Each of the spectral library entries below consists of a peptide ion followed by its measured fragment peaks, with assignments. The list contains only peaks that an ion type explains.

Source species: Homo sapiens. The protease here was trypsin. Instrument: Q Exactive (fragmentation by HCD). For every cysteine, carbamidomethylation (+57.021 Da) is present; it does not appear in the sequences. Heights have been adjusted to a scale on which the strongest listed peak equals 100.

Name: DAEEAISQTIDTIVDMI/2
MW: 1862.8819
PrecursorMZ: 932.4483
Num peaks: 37
132.101 8 y1
159.076 9 a2
187.071 29 b2
201.086 22 internal AE
215.102 8 internal VD
215.138 14 internal TI
219.079 47 internal DM-CO
247.074 33 internal DM
259.092 13 internal EE
263.142 43 y2
298.103 7 b3-H2O
299.134 8 internal SQT-H2O
312.117 5 internal AEE-H2O
312.155 15 internal TID-H2O
316.114 22 b3
317.144 6 internal SQT
328.185 10 internal IVD
330.129 26 internal AEE
330.165 16 internal TID
346.142 7 internal VDM
378.167 6 y3
429.233 10 internal DTIV
431.210 6 internal TIDT
445.157 27 b4
459.225 5 y4-H2O
488.198 8 a5
498.183 12 b5-H2O
516.193 100 b5
611.272 8 b6-H2O
629.276 47 b6
716.309 8 b7
844.368 7 b8
927.404 24 b9-H2O
945.417 15 b9
1040.486 16 b10-H2O
1256.562 9 b12-H2O
1274.573 9 b12
Confidence: secure, 99%